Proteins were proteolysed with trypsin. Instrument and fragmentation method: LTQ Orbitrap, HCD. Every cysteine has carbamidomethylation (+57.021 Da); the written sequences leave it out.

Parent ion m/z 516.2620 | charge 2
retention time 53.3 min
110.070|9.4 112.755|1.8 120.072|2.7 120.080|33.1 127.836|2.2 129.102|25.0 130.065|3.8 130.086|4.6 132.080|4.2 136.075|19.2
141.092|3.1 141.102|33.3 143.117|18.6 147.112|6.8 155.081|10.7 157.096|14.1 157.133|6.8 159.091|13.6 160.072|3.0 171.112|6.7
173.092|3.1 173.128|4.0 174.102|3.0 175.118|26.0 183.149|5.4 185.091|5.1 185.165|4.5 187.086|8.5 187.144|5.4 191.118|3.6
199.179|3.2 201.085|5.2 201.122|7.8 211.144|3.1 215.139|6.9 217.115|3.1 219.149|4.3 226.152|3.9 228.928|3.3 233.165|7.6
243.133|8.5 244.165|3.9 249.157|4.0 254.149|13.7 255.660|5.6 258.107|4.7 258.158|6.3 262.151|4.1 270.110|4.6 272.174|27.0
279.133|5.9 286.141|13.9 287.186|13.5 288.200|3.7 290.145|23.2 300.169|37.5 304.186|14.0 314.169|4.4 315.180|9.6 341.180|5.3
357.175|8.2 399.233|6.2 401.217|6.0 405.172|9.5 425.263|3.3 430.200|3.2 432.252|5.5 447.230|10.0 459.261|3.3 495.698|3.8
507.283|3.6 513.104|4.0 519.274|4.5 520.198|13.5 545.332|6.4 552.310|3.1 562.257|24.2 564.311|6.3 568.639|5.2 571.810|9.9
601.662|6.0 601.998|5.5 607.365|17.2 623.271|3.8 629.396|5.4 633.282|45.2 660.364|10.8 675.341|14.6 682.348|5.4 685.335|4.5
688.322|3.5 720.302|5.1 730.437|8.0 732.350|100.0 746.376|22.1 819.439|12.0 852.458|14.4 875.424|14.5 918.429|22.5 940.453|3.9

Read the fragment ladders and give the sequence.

The precursor sits at m/z 516.2620 with charge 2+, so the neutral mass is 1030.509 Da.

y series | from C-terminus | start H2O + H+ (19.018):
y1 175.118: +156.100 = R
y2 290.145: +115.027 = D
y3 405.172: +115.027 = D
y4 520.198: +115.026 = D
y5 633.282: +113.084 = L/I
y6 732.350: +99.068 = V
y7 918.429: +186.079 = W
Final y -> MH+: 113.09 = L/I

The peptide IWVIDDDR is the match, with a theoretical mass of 1030.508 Da. Caveat: nothing in these steps tells L from I.

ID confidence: 0.99
Ions assigned: immonium W (159.09), y(1) (175.12), a(2) (272.17), y(2) (290.15), b(2) (300.17), y(3) (405.17), y(4) (520.20), y(5) (633.28), y(6) (732.35), y(7) (918.43)